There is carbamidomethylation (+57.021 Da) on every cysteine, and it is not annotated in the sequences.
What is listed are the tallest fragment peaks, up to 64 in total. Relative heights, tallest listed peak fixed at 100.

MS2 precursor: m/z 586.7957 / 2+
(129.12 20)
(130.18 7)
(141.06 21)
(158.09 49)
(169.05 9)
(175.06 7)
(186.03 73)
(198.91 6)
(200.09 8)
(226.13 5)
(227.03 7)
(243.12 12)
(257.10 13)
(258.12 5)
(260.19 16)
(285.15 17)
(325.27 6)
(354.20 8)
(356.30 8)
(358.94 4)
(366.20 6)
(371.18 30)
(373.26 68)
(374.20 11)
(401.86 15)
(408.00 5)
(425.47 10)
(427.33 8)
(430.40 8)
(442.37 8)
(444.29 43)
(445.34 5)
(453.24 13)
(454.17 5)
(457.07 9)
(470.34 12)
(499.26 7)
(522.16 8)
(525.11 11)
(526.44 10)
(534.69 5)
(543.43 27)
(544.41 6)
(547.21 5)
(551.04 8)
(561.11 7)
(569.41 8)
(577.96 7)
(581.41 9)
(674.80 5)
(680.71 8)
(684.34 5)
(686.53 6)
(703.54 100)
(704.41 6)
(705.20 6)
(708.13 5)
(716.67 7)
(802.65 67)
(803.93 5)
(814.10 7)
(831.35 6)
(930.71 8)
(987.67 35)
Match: NAGQVCVAPTR (0.99)
Modifications: only the fixed ones | Elemental formula: C47H81N17O16S | Precursor mass error: +0.0 ppm | Backbone bonds with an ion: 8 of 10 | Residues the ladder does not order: N1-A2, P9-T10
Assignments:
158.09  a2
169.05  b2-NH3
175.06  y1
186.03  b2
226.13  b3-NH3
243.12  b3
354.20  b4-NH3
356.30  y3-NH3
371.18  b4
373.26  y3
374.20  y3 isotope
401.86  y7++
427.33  y4-NH3
442.37  a5
444.29  y4
445.34  y4 isotope
453.24  b5-NH3
454.17  b5-NH3 isotope
470.34  b5
526.44  y5-NH3
543.43  y5
544.41  y5 isotope
577.96  precursor-H2O++
686.53  y6-NH3
703.54  y6
704.41  y6 isotope
802.65  y7
930.71  y8
987.67  y9

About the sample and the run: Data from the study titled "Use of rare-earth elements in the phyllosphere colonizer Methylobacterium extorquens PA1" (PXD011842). The sample material stems from Methylorubrum extorquens PA1. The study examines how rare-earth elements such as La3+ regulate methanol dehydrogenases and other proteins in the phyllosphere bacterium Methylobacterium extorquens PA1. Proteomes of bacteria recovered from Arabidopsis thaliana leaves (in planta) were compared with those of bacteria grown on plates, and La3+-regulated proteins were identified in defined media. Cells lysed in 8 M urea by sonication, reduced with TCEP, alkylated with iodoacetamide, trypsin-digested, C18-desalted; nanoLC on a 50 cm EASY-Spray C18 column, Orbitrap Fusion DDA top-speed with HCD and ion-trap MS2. The sample: strain: PA1; material: bacterial cells. Proteolysis: trypsin. Run on Orbitrap Fusion, fragmented with HCD. Expect fragment mass errors of up to 0.5 m/z.